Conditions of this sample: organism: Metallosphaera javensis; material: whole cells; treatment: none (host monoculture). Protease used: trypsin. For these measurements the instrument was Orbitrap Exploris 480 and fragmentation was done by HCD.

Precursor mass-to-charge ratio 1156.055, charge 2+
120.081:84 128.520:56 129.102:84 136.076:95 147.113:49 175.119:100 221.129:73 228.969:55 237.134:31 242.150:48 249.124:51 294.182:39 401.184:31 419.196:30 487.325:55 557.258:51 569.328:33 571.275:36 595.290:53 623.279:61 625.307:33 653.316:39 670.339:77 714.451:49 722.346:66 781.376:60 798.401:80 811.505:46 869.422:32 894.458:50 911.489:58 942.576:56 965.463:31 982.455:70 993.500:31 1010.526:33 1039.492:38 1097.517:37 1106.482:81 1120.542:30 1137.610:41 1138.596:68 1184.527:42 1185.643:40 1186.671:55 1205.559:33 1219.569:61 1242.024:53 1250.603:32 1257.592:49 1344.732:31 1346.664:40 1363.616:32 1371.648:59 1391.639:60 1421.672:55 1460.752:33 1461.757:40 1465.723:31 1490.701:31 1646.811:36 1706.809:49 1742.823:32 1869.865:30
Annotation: 175.12 is y1, 1106.48 is y10, 1205.56 is y11, 1391.64 is y12, 1490.70 is y13, 1706.81 is y15, 1869.87 is y16, 557.26 is y5-NH3, 129.10 is a2, 136.08 is immonium Y
Putative IDs:
1. GVSVVYTDVWVSMGQEAEAQR - strong
Monoisotopic mass: 2310.0950 Da; Explained intensity: 20%; Bond coverage: 7 of 20; Order not fixed by the main ion series: G1-V5, T7-D8, S12-Q20